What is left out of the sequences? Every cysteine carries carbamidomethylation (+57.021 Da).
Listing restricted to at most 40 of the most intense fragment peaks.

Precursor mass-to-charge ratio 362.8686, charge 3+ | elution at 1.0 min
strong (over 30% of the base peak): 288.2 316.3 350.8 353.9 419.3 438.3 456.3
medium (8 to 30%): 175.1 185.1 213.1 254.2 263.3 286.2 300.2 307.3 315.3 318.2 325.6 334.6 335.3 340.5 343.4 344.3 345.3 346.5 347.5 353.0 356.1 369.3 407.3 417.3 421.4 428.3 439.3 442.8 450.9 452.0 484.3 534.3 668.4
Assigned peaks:
175.1 y1
288.2 y2
419.3 y3
534.3 y4
316.3 y5++
185.1 b2
369.3 b4
456.3 b5
668.4 b7
350.8 y6-H2O++
438.3 b5-H2O
439.3 b5-H2O iso1
Hits:
* IALASPDMIR | 0.99
Modifications: none
Calculated monoisotopic mass: 1085.5903 Da
Error: -5.8 ppm
Intensity explained: 47%
Backbone bonds with an ion: 7 of 9
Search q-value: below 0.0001
Precursor neutral mass: 1085.584 Da

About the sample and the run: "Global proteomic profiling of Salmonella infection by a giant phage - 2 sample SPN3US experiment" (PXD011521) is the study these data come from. The digest was prepared with trypsin. The data come from LTQ Orbitrap Velos. Low-resolution MS/MS; allow 0.5 m/z on fragment masses.